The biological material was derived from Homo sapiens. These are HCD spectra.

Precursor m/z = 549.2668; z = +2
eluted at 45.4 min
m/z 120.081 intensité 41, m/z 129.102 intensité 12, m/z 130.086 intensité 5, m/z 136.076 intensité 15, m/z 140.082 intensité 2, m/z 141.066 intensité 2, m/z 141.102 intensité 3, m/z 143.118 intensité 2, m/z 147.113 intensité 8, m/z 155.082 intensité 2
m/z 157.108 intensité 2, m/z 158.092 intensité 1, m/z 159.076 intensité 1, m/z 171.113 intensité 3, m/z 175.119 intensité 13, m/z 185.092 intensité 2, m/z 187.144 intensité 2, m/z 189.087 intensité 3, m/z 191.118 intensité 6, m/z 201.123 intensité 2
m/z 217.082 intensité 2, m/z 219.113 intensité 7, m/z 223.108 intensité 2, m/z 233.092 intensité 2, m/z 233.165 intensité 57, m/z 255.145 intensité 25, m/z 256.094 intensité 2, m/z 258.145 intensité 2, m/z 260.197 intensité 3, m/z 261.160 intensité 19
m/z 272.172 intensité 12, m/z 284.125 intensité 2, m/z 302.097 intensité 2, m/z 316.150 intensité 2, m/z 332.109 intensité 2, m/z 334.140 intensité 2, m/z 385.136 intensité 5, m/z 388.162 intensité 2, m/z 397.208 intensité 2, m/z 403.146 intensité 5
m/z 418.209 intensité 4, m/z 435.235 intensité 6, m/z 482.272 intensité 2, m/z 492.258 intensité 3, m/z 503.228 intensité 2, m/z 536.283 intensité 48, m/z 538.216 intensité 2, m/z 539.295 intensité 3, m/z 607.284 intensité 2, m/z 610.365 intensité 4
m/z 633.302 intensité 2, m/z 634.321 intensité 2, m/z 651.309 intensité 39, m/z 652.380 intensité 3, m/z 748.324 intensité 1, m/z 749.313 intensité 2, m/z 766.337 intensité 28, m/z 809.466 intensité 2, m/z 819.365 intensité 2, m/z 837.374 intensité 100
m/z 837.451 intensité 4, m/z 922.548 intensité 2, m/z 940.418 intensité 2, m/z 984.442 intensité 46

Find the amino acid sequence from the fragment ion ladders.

The precursor's neutral mass is 1096.519 Da, given m/z 549.2668 and charge 2+.

y ions: C-terminus first, starting mass water plus a proton (19.018):
y1 175.119: +156.101 = R
y2 272.172: +97.053 = P
y3 435.235: +163.063 = Y
y4 536.283: +101.048 = T
y5 651.309: +115.026 = D
y6 766.337: +115.028 = D
y7 837.374: +71.037 = A
y8 984.442: +147.068 = F
Between the last y ion and the whole peptide (MH+): 113.08 = L/I

The matching sequence is IFADDTYPR, which has a calculated mass of 1096.519 Da. Caveat: nothing in these steps tells L from I.

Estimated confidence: 99%
Labelled peaks: immonium F at 120.08 | immonium Y at 136.08 | y1-H2O at 157.11 | y1-NH3 at 158.09 | y1 at 175.12 | int DT-CO at 189.09 | int FA-CO at 191.12 | int DT at 217.08 | int FA at 219.11 | a2 at 233.17 | y2-NH3 at 255.15 | b2 at 261.16 | y2 at 272.17 | int ADD at 302.10 | int DDT at 332.11 | int FAD at 334.14 | int ADDT at 403.15 | y3-NH3 at 418.21 | y3 at 435.24 | y4 at 536.28 | y5-H2O at 633.30 | y5 at 651.31 | y6-H2O at 748.32 | y6-NH3 at 749.31 | y6 at 766.34 | y7-H2O at 819.37 | y7 at 837.37 | y8 at 984.44